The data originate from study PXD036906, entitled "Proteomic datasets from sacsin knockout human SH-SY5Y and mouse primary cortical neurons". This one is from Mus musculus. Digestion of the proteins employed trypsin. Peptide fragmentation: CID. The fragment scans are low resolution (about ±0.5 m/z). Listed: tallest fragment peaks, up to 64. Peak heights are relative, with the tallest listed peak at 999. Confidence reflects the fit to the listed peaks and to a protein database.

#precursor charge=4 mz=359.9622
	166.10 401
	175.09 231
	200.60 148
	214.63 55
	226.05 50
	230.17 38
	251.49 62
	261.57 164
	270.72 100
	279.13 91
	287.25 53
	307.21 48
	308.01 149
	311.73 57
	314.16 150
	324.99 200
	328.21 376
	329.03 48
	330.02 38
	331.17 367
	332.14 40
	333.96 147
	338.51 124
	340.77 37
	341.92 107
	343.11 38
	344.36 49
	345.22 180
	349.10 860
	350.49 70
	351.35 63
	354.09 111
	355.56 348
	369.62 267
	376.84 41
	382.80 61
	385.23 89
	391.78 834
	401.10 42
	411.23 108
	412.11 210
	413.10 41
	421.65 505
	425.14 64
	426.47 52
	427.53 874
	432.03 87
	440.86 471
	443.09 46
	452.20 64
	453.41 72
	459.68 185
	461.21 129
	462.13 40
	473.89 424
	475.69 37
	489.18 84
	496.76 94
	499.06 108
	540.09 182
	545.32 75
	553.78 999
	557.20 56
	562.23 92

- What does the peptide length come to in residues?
  The peptide has 10 residues.

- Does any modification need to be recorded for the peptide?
  Yes, the peptide has a TMT 6/10/11-plex tag on the N-terminus.

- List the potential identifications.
  - [TMT6plex]-TPARPQPERR: 0.99

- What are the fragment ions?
  - y2++ or b1++, 166.10
- y1, 175.09
- b4++, 328.21
- y2 or b1, 331.17
- prec-H2O++++, 355.56
- y6++, 391.78
- b9+++, 421.65
- b6++, 440.86
- b7++, 489.18
- y9++ or b8++, 553.78
- y4, 557.20